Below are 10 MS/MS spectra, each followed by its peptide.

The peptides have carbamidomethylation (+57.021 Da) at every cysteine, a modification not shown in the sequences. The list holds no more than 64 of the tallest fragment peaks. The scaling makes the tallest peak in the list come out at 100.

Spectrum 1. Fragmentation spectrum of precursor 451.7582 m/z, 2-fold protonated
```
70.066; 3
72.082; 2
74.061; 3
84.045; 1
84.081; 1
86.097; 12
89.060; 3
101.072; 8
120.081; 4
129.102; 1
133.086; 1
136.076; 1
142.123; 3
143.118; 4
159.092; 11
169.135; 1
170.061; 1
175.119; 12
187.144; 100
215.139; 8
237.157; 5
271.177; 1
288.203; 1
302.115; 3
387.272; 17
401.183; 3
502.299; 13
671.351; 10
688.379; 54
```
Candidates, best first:
1. TIWDVLR - almost certain, 99%
Precursor neutral mass: 901.502 Da
Explained peaks:
72.082 → Imm-V
74.061 → a1
86.097 → Imm-L/I
159.092 → Imm-W
175.119 → y1
187.144 → a2
215.139 → b2
271.177 → y2-17
288.203 → y2
302.115 → int WD
387.272 → y3
401.183 → int WDV
502.299 → y4
671.351 → y5-17
688.379 → y5

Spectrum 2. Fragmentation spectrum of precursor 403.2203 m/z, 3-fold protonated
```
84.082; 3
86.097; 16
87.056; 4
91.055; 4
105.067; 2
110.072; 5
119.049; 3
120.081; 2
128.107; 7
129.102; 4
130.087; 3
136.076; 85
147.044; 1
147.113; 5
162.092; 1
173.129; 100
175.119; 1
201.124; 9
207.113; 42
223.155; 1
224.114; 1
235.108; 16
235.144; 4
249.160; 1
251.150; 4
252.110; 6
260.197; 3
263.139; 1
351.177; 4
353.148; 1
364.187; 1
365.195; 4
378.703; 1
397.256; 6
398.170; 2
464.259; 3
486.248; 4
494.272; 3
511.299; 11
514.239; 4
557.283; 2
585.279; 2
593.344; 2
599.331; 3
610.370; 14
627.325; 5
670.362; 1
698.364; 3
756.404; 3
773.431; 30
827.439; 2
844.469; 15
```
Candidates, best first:
1. SIYAYVNHLK - almost certain, 99%
Precursor neutral mass: 1206.639 Da
Explained peaks:
84.082 → Imm-K-17
86.097 → Imm-L/I
87.056 → Imm-N
110.072 → Imm-H
129.102 → y1-18
130.087 → y1-17
136.076 → Imm-Y
147.113 → y1
173.129 → a2
201.124 → b2
207.113 → int YA-28
223.155 → int HL-28
224.114 → int NH-28
235.108 → int YA
235.144 → int YV-28
251.150 → int HL
252.110 → int NH
260.197 → y2
263.139 → int YV
351.177 → int VNH
364.187 → b3
365.195 → int NHL
378.703 → y6-17^2
397.256 → y3
398.170 → int YAY
464.259 → int VNHL
494.272 → y4-17
511.299 → y4
514.239 → int YVNH
593.344 → y5-17
610.370 → y5
756.404 → y6-17
773.431 → y6
827.439 → y7-17
844.469 → y7

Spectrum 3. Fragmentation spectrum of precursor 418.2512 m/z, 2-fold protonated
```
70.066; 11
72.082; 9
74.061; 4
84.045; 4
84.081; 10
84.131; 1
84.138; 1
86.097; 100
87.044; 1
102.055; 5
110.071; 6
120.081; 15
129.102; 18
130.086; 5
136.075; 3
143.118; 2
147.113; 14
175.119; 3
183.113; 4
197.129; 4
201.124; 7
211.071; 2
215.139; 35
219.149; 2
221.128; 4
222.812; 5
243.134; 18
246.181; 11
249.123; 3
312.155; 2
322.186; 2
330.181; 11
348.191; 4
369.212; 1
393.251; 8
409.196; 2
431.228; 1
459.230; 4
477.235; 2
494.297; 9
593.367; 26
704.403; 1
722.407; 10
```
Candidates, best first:
1. LEVTFVK - almost certain, 99%
Precursor neutral mass: 834.488 Da
Explained peaks:
72.082 → Imm-V
74.061 → Imm-T
84.045 → Imm-E-18
84.081 → Imm-K-17
86.097 → Imm-L/I
102.055 → Imm-E
120.081 → Imm-F
129.102 → y1-18
130.086 → y1-17
147.113 → y1
183.113 → int VT-18
201.124 → int VT
215.139 → a2
221.128 → int TF-28
243.134 → b2
246.181 → y2
249.123 → int TF
330.181 → int VTF-18
348.191 → int VTF
393.251 → y3
477.235 → int EVTF
494.297 → y4
593.367 → y5
704.403 → y6-18
722.407 → y6

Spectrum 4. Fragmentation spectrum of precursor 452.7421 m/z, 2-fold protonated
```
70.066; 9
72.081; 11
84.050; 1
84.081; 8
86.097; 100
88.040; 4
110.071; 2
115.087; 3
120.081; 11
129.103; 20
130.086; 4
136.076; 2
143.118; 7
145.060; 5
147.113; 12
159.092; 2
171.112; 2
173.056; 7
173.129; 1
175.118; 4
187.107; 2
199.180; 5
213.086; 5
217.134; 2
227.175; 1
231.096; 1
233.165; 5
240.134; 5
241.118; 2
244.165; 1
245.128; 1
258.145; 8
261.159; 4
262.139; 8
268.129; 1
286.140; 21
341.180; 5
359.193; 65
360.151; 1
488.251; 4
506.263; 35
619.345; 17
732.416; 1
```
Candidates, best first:
1. DGLIFPDK - almost certain, 99%
From protein: HNRNP arginine N-methyltransferase (BJF96_g2242, A0A444S8E5)
Precursor neutral mass: 903.470 Da
Explained peaks:
70.066 → Imm-P
84.081 → Imm-K-17
86.097 → Imm-L/I
88.040 → a1
120.081 → Imm-F
129.103 → y1-18
130.086 → y1-17
143.118 → int GL-28
145.060 → a2
147.113 → y1
171.112 → int GL
173.056 → b2
199.180 → int LI-28
213.086 → int PD
217.134 → int FP-28
227.175 → int LI
233.165 → int IF-28
245.128 → int FP
258.145 → a3
261.159 → int IF
262.139 → y2
268.129 → b3-18
286.140 → b3
341.180 → y3-18
359.193 → y3
488.251 → y4-18
506.263 → y4
619.345 → y5

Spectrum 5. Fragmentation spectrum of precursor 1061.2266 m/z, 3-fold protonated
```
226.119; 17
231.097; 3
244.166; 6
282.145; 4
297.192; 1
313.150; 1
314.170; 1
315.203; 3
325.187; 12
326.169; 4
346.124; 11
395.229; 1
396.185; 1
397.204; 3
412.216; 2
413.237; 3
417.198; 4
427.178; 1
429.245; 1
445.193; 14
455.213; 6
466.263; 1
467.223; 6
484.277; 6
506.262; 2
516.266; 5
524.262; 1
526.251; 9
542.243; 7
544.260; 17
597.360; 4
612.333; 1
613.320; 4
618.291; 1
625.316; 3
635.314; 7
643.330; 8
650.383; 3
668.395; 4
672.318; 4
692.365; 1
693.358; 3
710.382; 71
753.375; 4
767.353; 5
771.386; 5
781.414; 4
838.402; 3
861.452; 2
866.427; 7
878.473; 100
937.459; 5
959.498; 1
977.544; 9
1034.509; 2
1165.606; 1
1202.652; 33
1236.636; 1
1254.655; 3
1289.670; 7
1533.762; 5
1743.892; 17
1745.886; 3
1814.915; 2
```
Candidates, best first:
1. TEDVVVQPTTIAIAPIDESPQVPAPPSNAPK - almost certain, 99%
Precursor neutral mass: 3180.658 Da
Explained peaks:
226.119 → int QP
231.097 → b2
244.166 → y2
282.145 → int PPS
297.192 → y3-18
313.150 → int SPQ
314.170 → int DVV
315.203 → y3
325.187 → int VQP
326.169 → int PID
346.124 → b3
396.185 → int PPSN
397.204 → int APID
412.216 → y4-17
413.237 → int DVVV
417.198 → a4
427.178 → b4-18
429.245 → y4
445.193 → b4
455.213 → int PIDE
467.223 → int PPSNA
484.277 → int PTTIA
516.266 → a5
526.251 → b5-18
542.243 → int PIDES
544.260 → b5
597.360 → int PTTIAI
625.316 → b6-18
643.330 → b6
692.365 → y7-18
693.358 → y7-17
710.382 → y7
753.375 → b7-18
771.386 → b7
781.414 → y8
861.452 → y9-17
878.473 → y9
977.544 → y10
1165.606 → b11-18
1202.652 → y12
1236.636 → b12-18
1254.655 → b12
1533.762 → y15
1743.892 → y17
1814.915 → y18

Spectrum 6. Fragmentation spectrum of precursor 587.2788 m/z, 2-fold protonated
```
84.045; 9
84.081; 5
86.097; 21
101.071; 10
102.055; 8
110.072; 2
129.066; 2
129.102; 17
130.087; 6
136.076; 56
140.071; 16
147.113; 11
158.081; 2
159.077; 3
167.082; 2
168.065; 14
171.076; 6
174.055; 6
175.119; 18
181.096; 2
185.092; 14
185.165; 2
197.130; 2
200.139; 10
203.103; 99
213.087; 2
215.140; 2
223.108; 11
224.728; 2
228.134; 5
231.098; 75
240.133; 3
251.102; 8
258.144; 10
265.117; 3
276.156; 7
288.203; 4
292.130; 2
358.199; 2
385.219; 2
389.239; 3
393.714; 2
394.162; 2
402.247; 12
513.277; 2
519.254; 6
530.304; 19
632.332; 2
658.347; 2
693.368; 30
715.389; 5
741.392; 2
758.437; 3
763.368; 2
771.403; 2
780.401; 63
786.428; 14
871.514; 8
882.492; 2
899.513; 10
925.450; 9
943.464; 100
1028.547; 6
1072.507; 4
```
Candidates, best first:
1. TEYSYQNIR - almost certain, 99%
From protein: Cytochrome c oxidase subunit 13, mitochondrial (BJF96_g8709, A0A2J8CQI8)
Precursor neutral mass: 1172.543 Da
Explained peaks:
84.045 → Imm-E-18
86.097 → Imm-L/I
101.071 → Imm-Q
102.055 → Imm-E
136.076 → Imm-Y
175.119 → y1
200.139 → int NI-28
203.103 → a2
213.087 → b2-18
223.108 → int YS-28
228.134 → int NI
231.098 → b2
251.102 → int YS
288.203 → y2
292.130 → int YQ
385.219 → y3-17
394.162 → b3
402.247 → y3
513.277 → y4-17
519.254 → int YQNI
530.304 → y4
693.368 → y5
763.368 → y6-17
780.401 → y6
925.450 → y7-18
943.464 → y7
1072.507 → y8

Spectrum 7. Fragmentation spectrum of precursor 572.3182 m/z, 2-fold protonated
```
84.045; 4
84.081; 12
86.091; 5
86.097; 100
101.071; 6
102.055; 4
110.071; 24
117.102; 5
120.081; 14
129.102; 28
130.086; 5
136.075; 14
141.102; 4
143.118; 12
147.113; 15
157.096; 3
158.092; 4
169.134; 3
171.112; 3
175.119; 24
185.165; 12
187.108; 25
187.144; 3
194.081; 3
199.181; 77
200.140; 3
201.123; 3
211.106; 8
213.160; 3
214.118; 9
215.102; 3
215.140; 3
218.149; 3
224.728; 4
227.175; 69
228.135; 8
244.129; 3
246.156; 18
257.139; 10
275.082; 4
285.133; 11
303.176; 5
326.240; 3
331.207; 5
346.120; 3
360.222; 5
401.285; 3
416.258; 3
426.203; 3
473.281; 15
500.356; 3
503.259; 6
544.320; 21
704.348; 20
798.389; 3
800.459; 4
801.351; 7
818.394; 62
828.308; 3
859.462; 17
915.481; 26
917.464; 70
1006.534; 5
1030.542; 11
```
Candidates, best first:
1. ILVNCAGIQR - almost certain, 99%
From protein: Ketoreductase domain-containing protein (BJF96_g9471, A0A2J8BR09)
Precursor neutral mass: 1142.622 Da
Explained peaks:
84.045 → Imm-Q-17
86.097 → Imm-L/I
101.071 → Imm-Q
143.118 → int GI-28
158.092 → y1-17
171.112 → int GI
175.119 → y1
185.165 → int LV-28
199.181 → a2
213.160 → int LV
214.118 → int VN
227.175 → b2
275.082 → int NC
303.176 → y2
326.240 → b3
416.258 → y3
473.281 → y4
544.320 → y5
704.348 → y6
818.394 → y7
917.464 → y8
1030.542 → y9

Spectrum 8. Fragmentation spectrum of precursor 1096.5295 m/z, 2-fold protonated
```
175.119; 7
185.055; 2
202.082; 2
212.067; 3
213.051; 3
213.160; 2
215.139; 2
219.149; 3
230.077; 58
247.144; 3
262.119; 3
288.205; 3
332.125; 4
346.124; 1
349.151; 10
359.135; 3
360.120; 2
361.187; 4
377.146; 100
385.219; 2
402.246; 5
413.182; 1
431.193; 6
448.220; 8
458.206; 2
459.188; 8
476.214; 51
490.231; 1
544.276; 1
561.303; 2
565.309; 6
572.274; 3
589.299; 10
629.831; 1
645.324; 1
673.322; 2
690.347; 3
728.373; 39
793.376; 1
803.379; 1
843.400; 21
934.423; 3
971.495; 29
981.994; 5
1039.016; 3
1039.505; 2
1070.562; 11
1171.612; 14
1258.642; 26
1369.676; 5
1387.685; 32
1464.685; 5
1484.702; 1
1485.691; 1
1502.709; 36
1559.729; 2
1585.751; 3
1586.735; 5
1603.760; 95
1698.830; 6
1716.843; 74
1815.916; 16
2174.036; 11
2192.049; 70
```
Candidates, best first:
1. DNFVITDESTVKDYYNIR - almost certain, 99%
Precursor neutral mass: 2191.044 Da
Explained peaks:
175.119 → y1
202.082 → a2
212.067 → b2-18
213.051 → b2-17
213.160 → int VI
215.139 → int IT
219.149 → int FV-28
230.077 → b2
247.144 → int FV
262.119 → int NF
288.205 → y2
346.124 → int TDE
349.151 → a3
359.135 → b3-18
360.120 → b3-17
361.187 → int NFV
377.146 → b3
385.219 → y3-17
402.246 → y3
448.220 → a4
458.206 → b4-18
459.188 → b4-17
476.214 → b4
561.303 → a5
565.309 → y4
572.274 → b5-17
589.299 → b5
629.831 → y10^2
673.322 → b6-17
690.347 → b6
728.373 → y5
793.376 → y13-18^2
843.400 → y6
934.423 → b8
971.495 → y7
981.994 → y16^2
1039.016 → y17^2
1070.562 → y8
1171.612 → y9
1258.642 → y10
1369.676 → y11-18
1387.685 → y11
1464.685 → b13
1484.702 → y12-18
1485.691 → y12-17
1502.709 → y12
1585.751 → y13-18
1586.735 → y13-17
1603.760 → y13
1698.830 → y14-18
1716.843 → y14
1815.916 → y15
2192.049 → p

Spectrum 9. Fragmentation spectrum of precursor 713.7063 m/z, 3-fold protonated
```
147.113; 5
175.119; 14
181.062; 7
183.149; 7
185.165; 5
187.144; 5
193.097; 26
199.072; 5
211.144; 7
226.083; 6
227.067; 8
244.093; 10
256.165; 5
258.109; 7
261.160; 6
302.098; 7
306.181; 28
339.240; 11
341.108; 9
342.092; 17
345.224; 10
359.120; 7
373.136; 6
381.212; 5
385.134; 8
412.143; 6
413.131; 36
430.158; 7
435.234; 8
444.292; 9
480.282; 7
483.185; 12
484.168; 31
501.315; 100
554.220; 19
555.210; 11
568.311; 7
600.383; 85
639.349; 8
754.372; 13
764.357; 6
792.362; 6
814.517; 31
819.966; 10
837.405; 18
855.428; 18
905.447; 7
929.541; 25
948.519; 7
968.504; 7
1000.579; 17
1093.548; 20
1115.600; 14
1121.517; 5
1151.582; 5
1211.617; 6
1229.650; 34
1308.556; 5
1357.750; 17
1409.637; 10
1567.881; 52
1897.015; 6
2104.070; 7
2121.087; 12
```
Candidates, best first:
1. QDDAAAPLKNDADTLVGVVAR - almost certain, 99%
Precursor neutral mass: 2138.097 Da
Explained peaks:
175.119 → y1
183.149 → int PL-28
211.144 → int PL
226.083 → b2-18
227.067 → b2-17
244.093 → b2
256.165 → int VGV
258.109 → int DAA
302.098 → int DDA
339.240 → int PLK
341.108 → b3-18
342.092 → b3-17
345.224 → y3
359.120 → b3
373.136 → int DDAA
412.143 → b4-18
413.131 → b4-17
430.158 → b4
444.292 → y4
483.185 → b5-18
484.168 → b5-17
501.315 → y5
554.220 → b6-18
555.210 → b6-17
568.311 → int PLKND
600.383 → y6
639.349 → int PLKNDA
764.357 → b8-18
814.517 → y8
819.966 → y16^2
929.541 → y9
948.519 → y19^2
1000.579 → y10
1115.600 → y11
1121.517 → b11-18
1229.650 → y12
1357.750 → y13
1567.881 → y15

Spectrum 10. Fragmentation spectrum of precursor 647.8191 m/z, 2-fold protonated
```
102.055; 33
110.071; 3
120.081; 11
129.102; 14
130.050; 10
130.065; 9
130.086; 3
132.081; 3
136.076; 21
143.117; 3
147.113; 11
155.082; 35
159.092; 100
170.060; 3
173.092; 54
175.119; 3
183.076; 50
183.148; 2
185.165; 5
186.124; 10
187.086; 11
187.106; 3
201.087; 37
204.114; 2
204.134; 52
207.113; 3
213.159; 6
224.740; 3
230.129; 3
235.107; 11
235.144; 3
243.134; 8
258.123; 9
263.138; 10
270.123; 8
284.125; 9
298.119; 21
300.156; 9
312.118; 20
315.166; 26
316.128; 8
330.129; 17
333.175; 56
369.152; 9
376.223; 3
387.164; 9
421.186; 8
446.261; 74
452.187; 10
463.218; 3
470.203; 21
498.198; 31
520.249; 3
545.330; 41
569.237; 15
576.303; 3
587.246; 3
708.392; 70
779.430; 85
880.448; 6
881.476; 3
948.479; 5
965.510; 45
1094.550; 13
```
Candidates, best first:
1. EAEWAYVLEGK - almost certain, 99%
From protein: Cupin type-1 domain-containing protein (BJF96_g6168, A0A2J8DTG0)
Precursor neutral mass: 1293.624 Da
Explained peaks:
102.055 → a1
129.102 → y1-18
130.086 → y1-17
136.076 → Imm-Y
147.113 → y1
159.092 → Imm-W
173.092 → a2
183.076 → b2-18
185.165 → int VL-28
186.124 → y2-18
187.106 → y2-17
201.087 → b2
204.134 → y2
207.113 → int AY-28
213.159 → int VL
230.129 → int WA-28
235.107 → int AY
235.144 → int YV-28
243.134 → int LE
258.123 → int WA
263.138 → int YV
298.119 → int EW-18
300.156 → int LEG
312.118 → b3-18
315.166 → y3-18
316.128 → int EW
330.129 → b3
333.175 → y3
376.223 → int YVL
387.164 → int AEW
421.186 → int WAY
446.261 → y4
498.198 → b4-18
545.330 → y5
569.237 → b5-18
587.246 → b5
708.392 → y6
779.430 → y7
948.479 → y8-17
965.510 → y8
1094.550 → y9

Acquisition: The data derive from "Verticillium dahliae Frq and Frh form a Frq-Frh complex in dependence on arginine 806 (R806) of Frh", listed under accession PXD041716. Sample origin: Verticillium dahliae JR2. Proteolysis was carried out with trypsin. For these measurements the instrument was Q Exactive HF. Fragments with a clear isotope pattern were recalculated as singly charged ions.